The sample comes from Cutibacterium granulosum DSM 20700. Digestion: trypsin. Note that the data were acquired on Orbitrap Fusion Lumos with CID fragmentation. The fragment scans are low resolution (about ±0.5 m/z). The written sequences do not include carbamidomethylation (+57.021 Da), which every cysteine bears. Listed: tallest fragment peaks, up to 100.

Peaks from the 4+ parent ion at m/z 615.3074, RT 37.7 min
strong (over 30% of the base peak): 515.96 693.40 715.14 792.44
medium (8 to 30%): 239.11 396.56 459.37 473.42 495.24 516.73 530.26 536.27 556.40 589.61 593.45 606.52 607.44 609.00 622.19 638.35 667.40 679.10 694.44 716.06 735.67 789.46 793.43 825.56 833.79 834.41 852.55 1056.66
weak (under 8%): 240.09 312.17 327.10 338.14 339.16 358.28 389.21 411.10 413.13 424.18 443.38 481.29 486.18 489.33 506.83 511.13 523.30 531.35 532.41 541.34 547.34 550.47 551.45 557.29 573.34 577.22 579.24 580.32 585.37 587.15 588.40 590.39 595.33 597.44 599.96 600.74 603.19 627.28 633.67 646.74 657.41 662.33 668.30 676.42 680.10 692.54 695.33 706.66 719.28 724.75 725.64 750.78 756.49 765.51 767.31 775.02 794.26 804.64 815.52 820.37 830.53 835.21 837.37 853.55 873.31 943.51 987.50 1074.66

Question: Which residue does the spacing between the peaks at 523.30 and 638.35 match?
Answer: For a gap of 115.05, the match is aspartate (D), with residue mass 115.03.

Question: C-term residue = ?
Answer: That is arginine (R).

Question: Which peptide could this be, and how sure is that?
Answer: TGQHVDTLHLNPDTHVYAFHR (99%)

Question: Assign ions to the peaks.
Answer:
y8^2: 515.96
b13^2: 715.14
y5: 693.40
y6: 792.44
y5 M+1: 694.44
y4: 530.26
b18^3: 667.40
b11^2: 609.00
b9^2 or a5: 495.24
b16^3: 589.61
y12^2: 735.67
y6 M+1: 793.43
y10^2: 622.19
b6: 638.35
y3: 459.37
b15^3: 556.40
b15^2: 833.79
y11^2 or y17^3: 679.10
y13^3: 536.27
b8: 852.55
b5: 523.30
y4 M+1: 531.35
b4: 424.18
b8 M+1: 853.55
y2: 312.17
b12^2: 657.41

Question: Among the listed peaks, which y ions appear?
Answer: y2, y3, y4, y5, y6, y8, y10, y12 and y13.

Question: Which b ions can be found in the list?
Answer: b4, b5, b6, b8, b11, b12, b13, b15, b16 and b18.

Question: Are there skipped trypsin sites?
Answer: No.

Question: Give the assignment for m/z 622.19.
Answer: The ion y10^2 gives the peak at m/z 622.19; it corresponds to the last 10 residues (PDTHVYAFHR), charge 2+.